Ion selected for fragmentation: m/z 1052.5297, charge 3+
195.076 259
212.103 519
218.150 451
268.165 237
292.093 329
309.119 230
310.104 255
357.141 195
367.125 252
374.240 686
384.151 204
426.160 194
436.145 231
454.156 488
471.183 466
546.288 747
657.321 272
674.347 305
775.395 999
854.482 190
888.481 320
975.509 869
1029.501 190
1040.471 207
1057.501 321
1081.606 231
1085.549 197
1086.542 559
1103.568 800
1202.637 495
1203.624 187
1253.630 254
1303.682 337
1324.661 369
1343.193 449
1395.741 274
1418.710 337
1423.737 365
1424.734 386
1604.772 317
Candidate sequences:
* NPDGSPAYRVPVAVQGEDTVQSLTQGDGVAK, probability 0.99
Modified residues: none
Elemental formula: C134H215N39O49
Calculated mass: 3154.5531 Da
Error: +4.5 ppm
Bond coverage: 19 of 30
Species: Homo sapiens
Order not shown by the fragments: N1-P2, D3-G4, P6-V10, P11-V12, G16-E17, G26-D27, G28-V29, A30-K31
Ion assignments:
218.150	y2+
374.240	y4+
546.288	y6+
674.347	y7+
775.395	y8+
888.481	y9+
975.509	y10+
1103.568	y11+
1202.637	y12+
1303.682	y13+
1418.710	y14+
1604.772	y16+
1343.193	y26++
212.103	b2+
384.151	b4+
471.183	b5+
1057.501	b10+
1253.630	b12+
1324.661	b13+
1423.737	b14+
657.321	y7-NH3+
1085.549	y11-H2O+
1086.542	y11-NH3+
195.076	b2-NH3+
309.119	b3-H2O+
310.104	b3-NH3+
367.125	b4-NH3+
454.156	b5-NH3+
1040.471	b10-NH3+
1395.741	a14+
268.165	int PVA
357.141	int PDGS
1424.734	b14+ iso1

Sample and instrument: Material from Homo sapiens was analysed. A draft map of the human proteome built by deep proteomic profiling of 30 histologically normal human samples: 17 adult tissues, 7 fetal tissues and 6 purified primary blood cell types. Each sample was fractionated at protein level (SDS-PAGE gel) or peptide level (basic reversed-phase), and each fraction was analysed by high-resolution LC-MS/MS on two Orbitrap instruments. Recorded for this sample: clinical group: histologically normal; time: adult; material: gallbladder; extract: basic reversed-phase peptide fractionation; method: basic reversed-phase fractionation, LTQ Orbitrap Elite; fraction: 08. Method used for fragmentation: HCD.